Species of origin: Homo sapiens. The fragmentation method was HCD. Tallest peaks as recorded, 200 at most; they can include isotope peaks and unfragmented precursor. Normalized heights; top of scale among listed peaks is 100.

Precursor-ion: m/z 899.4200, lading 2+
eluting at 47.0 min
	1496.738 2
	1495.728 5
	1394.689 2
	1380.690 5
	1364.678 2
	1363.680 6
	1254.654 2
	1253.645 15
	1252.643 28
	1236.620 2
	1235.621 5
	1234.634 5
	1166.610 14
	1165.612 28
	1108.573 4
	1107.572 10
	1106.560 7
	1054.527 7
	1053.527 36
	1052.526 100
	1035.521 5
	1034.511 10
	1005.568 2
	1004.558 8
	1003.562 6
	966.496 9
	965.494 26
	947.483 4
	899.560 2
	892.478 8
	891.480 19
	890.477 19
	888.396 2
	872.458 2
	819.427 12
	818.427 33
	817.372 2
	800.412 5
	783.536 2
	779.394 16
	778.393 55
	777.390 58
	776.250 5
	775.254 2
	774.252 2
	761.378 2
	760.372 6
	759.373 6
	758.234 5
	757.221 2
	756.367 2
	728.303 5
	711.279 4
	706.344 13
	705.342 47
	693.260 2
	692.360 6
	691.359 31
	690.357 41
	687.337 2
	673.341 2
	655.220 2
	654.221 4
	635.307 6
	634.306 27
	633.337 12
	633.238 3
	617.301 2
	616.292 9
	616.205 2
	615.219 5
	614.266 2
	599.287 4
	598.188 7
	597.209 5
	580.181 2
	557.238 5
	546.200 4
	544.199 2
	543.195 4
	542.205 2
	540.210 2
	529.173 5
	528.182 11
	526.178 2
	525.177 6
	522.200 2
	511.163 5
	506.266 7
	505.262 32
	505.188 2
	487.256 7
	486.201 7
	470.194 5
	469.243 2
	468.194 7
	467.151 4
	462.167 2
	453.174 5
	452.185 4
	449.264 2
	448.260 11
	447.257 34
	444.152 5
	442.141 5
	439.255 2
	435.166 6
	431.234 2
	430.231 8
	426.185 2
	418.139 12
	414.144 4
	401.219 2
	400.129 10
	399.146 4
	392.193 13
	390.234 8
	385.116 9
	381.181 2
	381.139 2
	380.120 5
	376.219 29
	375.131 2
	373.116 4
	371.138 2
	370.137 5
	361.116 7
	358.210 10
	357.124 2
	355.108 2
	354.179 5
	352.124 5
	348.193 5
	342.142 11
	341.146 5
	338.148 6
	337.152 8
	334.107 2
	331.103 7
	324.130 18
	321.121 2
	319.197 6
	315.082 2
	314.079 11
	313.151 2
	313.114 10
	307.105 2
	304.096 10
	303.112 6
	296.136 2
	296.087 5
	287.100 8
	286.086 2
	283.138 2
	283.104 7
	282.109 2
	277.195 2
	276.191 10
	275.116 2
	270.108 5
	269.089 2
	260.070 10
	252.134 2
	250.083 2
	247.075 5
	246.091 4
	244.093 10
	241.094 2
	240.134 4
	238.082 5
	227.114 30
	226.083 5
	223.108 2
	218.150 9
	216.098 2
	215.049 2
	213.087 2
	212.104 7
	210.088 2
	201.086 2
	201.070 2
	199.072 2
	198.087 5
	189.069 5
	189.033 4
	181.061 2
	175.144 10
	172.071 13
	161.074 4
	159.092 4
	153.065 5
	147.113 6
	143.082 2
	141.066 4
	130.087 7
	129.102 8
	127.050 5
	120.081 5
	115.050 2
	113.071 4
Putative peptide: GGGMDQSISFLAEEGTAK, 99%
PTMs: none; Error: +0.2 ppm; Cleavages seen: 16 of 17; Protein match: N-acetylgalactosamine kinase (GALK2, Q01415); Location: 186-203; Taxon: Homo sapiens
Identified fragments: 115.050 b2; 120.081 Imm-F; 129.102 y1-H2O; 130.087 y1-NH3; 147.113 y1; 161.074 int. GM-CO; 172.071 b3; 189.069 int. GM; 198.087 int. QS-H2O; 201.086 int. AE; 216.098 int. QS; 218.150 y2; 244.093 int. DQ; 246.091 int. GGM; 247.075 int. MD; 275.116 a4; 303.112 b4; 304.096 int. GMD; 319.197 y3; 348.193 int. ISF; 358.210 y4-H2O; 361.116 int. GGMD; 375.131 int. MDQ; 376.219 y4; 400.129 b5-H2O; 418.139 b5; 462.167 int. MDQS; 487.256 y5-H2O; 505.262 y5; 506.266 y5+i; 528.182 b6-H2O; 529.173 b6-NH3; 546.200 b6; 615.219 b7-H2O; 616.205 b7-NH3; 616.292 y6-H2O; 634.306 y6; 635.307 y6+i; 687.337 y7-H2O; 705.342 y7; 706.344 y7+i; 728.303 b8-H2O; 800.412 y8-H2O; 818.427 y8; 819.427 y8+i; 947.483 y9-H2O; 965.494 y9; 966.496 y9+i; 1034.511 y10-H2O; 1035.521 y10-H2O+i; 1052.526 y10; 1053.527 y10+i; 1054.527 y10+2i; 1165.612 y11; 1166.610 y11+i; 1234.634 y12-H2O; 1235.621 y12-NH3; 1236.620 y12-NH3+i; 1252.643 y12; 1253.645 y12+i; 1254.654 y12+2i; 1363.680 y13-NH3; 1364.678 y13-NH3+i; 1380.690 y13; 1495.728 y14; 1496.738 y14+i